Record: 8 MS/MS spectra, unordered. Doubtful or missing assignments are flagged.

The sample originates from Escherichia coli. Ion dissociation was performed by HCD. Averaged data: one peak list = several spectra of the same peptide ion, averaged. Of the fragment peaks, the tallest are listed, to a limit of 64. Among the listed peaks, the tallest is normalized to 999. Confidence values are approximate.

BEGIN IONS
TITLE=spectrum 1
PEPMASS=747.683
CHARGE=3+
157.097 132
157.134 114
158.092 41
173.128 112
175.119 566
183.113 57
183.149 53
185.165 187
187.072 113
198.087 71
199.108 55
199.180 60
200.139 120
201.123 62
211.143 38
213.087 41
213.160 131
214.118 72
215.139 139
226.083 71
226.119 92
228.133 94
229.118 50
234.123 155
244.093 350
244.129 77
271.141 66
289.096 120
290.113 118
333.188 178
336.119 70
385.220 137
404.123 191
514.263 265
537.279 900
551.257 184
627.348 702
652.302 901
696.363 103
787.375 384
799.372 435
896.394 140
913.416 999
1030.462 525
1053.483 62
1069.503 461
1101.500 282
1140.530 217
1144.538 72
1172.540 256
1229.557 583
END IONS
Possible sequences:
* RLDELC(cam)QDAAGVNFN(deam)GFASR: 99%
Protein's organism: Escherichia coli
Annotated peaks:
y8: 913.416
y6: 652.302
y5: 537.279
b5: 627.348
b11: 1229.557
y1: 175.119
b8: 1030.462
y10: 1069.503
y7: 799.372
b6: 787.375
internal QD: 244.093
b9: 1101.500
b4: 514.263
b10: 1172.540
internal C(cam)QD: 404.123
b9++: 551.257
y3: 333.188
y8-NH3: 896.394
b3: 385.220
internal GV: 157.097
internal C(cam)Q: 289.096
internal DA: 187.072
internal AGV: 228.133
internal VN: 214.118
a10: 1144.538
internal GVN: 271.141
internal LD-CO: 201.123
internal LD: 229.118
y1-NH3: 158.092

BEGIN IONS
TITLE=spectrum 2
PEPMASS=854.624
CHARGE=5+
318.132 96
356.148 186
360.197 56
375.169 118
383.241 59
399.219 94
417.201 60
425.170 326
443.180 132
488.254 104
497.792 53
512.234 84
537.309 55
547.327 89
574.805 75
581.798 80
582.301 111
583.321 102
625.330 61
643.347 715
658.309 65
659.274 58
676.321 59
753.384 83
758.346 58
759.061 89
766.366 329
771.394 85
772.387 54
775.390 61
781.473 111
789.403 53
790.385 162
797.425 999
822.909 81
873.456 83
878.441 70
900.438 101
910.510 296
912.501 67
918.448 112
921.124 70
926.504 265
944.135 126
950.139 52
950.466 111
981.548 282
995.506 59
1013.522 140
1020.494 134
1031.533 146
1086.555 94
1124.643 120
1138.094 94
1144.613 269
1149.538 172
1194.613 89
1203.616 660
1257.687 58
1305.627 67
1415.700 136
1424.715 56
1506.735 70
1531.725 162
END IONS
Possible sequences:
* SFPQLKDKN(deam)VAVFDTAFHQTMPEESYLYALPYNLYK: 60%
Annotated peaks:
y6: 797.425
y7: 910.510
y8: 981.548
y9: 1144.613
b8-H2O: 926.504
internal PEE: 356.148
internal PEES: 443.180
internal PYN: 375.169
b25+++: 950.466
internal LPYN: 488.254
y6++: 399.219
b16-NH3++: 873.456
b26++: 1506.735
b23+++: 878.441
y10: 1257.687
y4: 537.309

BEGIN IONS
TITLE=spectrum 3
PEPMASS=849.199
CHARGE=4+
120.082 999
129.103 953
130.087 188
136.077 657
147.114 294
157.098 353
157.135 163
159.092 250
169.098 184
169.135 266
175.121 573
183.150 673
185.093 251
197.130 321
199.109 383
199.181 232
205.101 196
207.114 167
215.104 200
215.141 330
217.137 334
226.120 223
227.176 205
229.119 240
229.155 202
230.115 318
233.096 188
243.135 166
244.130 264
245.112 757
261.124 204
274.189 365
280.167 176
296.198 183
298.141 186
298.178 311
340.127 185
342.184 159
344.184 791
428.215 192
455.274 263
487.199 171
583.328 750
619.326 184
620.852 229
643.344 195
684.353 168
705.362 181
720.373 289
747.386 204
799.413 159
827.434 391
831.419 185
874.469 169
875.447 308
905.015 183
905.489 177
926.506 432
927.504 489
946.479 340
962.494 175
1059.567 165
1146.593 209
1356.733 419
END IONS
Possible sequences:
* SFGGAIATPLSSEPEAIQPIAPLSLAQQMEIAR: 90%
Annotated peaks:
imm. F: 120.082
y1: 175.121
y12: 1356.733
y32++++: 827.434
y8: 946.479
y7: 875.447
y10: 1146.593
y6: 747.386
y5: 619.326
b8: 705.362
a2: 207.114
y9: 1059.567

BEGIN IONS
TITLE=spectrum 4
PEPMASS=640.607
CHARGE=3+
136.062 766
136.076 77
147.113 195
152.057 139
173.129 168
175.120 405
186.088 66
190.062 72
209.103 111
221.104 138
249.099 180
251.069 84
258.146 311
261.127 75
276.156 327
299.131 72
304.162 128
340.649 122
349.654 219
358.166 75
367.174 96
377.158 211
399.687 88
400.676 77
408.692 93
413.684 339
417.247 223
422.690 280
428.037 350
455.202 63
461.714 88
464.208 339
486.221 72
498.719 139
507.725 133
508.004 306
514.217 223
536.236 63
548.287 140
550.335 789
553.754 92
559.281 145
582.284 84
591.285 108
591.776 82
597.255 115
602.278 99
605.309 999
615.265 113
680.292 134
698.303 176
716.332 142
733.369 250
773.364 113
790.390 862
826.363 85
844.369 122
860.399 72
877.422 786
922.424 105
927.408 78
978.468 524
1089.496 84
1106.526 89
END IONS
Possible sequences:
* (ac)-S(ph)HQHTTQTSGQGMLER: 99%
Protein's organism: Escherichia coli
Annotated peaks:
y5: 605.309
y7: 790.390
y8: 877.422
y9: 978.468
y1: 175.120
b7-H3PO4++: 422.690
y6: 733.369
b4-H3PO4: 514.217
y3: 417.247
b3-H3PO4: 377.158
b2-H3PO4: 249.099
y4: 548.287
y2: 304.162
b7-H3PO4: 844.369
y7-NH3: 773.364
b5-H3PO4: 615.265
internal QHT: 367.174
y10: 1106.526
y8-NH3: 860.399
internal GQ: 186.088

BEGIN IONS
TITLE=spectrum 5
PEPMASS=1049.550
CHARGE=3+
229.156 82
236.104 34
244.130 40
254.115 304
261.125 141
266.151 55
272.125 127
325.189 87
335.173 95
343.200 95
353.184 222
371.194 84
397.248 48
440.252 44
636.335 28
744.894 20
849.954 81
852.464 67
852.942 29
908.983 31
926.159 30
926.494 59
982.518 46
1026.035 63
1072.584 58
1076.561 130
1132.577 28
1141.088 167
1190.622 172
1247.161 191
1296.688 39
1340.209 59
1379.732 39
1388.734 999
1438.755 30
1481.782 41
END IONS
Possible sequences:
* SPSVPSVLVETSFITNPEEERLLGTAAFR: 99%
Protein's organism: Escherichia coli
Annotated peaks:
y25++: 1388.734
b3-H2O: 254.115
b4-H2O: 353.184
y22++: 1247.161
y21++: 1190.622
y20++: 1141.088
y19++: 1076.561
b3: 272.125
a4: 343.200
b4: 371.194
y18++: 1026.035
y24++: 1340.209
internal PSVL: 397.248
y17++: 982.518
y27++: 1481.782
a3: 244.130
y23++: 1296.688
y25-H2O++: 1379.732
y16++: 908.983
b7-H2O: 636.335
y20-NH3++: 1132.577
y13++: 744.894

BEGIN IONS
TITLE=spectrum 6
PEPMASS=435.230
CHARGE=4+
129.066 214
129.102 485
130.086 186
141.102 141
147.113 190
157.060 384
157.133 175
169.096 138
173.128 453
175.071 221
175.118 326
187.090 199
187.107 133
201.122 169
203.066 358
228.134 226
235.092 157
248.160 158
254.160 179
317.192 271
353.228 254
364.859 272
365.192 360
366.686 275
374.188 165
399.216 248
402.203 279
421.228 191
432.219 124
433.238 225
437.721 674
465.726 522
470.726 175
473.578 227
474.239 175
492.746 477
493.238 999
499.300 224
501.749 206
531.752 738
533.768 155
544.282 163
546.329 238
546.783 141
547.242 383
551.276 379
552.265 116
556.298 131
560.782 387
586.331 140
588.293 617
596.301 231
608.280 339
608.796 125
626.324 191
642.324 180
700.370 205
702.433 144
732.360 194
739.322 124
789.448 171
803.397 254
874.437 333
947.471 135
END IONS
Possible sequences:
* RPVTGN(deam)N(deam)RSHALNATK: 75%
* RPVTGN(deam)NRSHALN(deam)ATK: 20%
These differ only in where the modification sits.
Protein's organism: Escherichia coli
Annotated peaks (first sequence):
y1-H2O: 129.102
b9++: 492.746
b3: 353.228
y5: 546.329
y4: 433.238
b6: 626.324
y8++: 421.228
y1: 147.113
y1-NH3: 130.086
b2: 254.160
y2: 248.160
b10-H2O++: 552.265

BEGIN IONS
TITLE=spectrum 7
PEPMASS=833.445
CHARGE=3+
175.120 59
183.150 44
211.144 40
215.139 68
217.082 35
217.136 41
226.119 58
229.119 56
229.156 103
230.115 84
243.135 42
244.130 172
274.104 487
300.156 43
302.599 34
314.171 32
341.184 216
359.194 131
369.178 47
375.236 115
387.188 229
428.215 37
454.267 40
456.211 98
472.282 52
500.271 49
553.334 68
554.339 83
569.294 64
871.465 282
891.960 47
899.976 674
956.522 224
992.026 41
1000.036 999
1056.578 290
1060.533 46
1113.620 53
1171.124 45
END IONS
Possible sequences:
* SADLISIGPMLQGMRKPVNDLSR: 90%
Protein's organism: Escherichia coli
Annotated peaks:
y18++: 1000.036
y16++: 899.976
b3: 274.104
y19++: 1056.578
y15++: 871.465
b4: 387.188
y17++: 956.522
a4: 359.194
y3: 375.236
b6-H2O: 569.294
y1: 175.120
internal DL: 229.119
a5: 472.282
b5: 500.271
b4-H2O: 369.178
internal ADL: 300.156

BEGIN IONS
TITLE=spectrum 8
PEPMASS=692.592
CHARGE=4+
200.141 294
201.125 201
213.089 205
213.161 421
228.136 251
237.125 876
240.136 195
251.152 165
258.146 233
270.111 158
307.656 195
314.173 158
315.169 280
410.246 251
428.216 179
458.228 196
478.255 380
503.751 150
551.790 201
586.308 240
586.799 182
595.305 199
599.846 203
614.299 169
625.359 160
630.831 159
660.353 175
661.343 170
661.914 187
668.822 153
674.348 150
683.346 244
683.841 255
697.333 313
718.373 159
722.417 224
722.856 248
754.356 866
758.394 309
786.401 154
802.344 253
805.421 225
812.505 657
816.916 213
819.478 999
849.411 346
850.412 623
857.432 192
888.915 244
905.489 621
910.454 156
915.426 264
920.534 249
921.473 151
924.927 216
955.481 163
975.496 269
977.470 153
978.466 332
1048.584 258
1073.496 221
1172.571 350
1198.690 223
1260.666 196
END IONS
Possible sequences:
* RRGEDIIDFSM(ox)GNPDGATPPHIVEK: 99%
Protein's organism: Escherichia coli
Annotated peaks:
y7: 819.478
b13++: 754.356
b8++: 478.255
b10-NH3: 1172.571
b12++: 697.333
b17-H2O++: 915.426
y10: 1048.584
y7++: 410.246
y8: 920.534
b16++: 888.915
b10-H2O++: 586.308
y2-H2O: 258.146
y6: 722.417
b9++: 551.790
b10++: 595.305
y12: 1260.666
b5++: 307.656
b10-NH3++: 586.799
b5: 614.299
y12++: 630.831
internal PDG: 270.111
b11++: 668.822